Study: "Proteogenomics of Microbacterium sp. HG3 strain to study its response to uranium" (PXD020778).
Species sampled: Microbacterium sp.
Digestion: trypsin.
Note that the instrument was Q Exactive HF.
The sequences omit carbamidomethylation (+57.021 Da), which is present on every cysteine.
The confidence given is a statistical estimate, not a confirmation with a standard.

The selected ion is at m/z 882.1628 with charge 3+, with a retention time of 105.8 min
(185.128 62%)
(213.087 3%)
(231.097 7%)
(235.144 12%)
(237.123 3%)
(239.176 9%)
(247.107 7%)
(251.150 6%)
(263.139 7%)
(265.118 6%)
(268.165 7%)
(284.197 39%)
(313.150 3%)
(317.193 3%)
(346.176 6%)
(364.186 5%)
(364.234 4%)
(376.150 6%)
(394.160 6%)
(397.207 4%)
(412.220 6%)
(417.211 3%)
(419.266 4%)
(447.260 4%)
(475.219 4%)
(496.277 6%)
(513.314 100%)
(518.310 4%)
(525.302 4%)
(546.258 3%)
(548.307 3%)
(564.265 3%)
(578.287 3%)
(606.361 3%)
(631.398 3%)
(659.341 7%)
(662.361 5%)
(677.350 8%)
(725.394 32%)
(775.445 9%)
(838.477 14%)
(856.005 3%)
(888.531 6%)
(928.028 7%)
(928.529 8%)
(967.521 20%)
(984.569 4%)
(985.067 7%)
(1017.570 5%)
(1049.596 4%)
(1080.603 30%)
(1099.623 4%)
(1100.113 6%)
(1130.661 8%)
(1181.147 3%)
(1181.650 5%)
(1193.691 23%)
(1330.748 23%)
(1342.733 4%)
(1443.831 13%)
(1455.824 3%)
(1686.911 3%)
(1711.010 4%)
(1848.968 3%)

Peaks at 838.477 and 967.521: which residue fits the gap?
Subtraction gives 129.044, which matches the residue mass of glutamate (E) (129.043).

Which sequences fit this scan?
- AIVYTEIGSPAVLHLIEIPDPVAAR (firm)

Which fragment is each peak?
513.314 y5; 185.128 b2; 284.197 b3; 725.394 y7; 1080.603 y10; 1193.691 y11; 1330.748 y12; 967.521 y9; 838.477 y8; 1443.831 y13; 235.144 internal VY-28; 928.529 y18^2 13C; 677.350 b6; 985.067 y19^2 13C; 263.139 internal VY; 659.341 b6-18; 247.107 internal YT-18; 231.097 internal TE; 928.028 y18^2; 268.165 internal PAV; 376.150 internal YTE-18; 265.118 internal YT; 394.160 internal YTE; 251.150 internal LH; 346.176 internal VYT-18; 364.186 internal VYT; 1181.650 y22^2 13C; 447.260 b4; 984.569 y19^2; 419.266 a4; 1099.623 y21^2; 518.310 internal PAVLH; 364.234 internal LHL; 856.005 y16^2; 313.150 internal GSPA; 237.123 internal YT-28; 548.307 b5; 213.087 internal PD; 1181.147 y22^2; 317.193 y3

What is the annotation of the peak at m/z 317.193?
m/z 317.193 represents y3, namely the last 3 residues (AAR), charge 1+.

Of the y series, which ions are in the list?
y3, y5, y7, y8, y9, y10, y11, y12, y13, y16, y18, y19, y21 and y22.

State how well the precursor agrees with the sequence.
The mass error is +1.1 ppm, as the calculated m/z is 882.1618.

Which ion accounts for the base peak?
The peak at m/z 513.314 is assigned to y5, which represents the last 5 residues (PVAAR), charge 1+.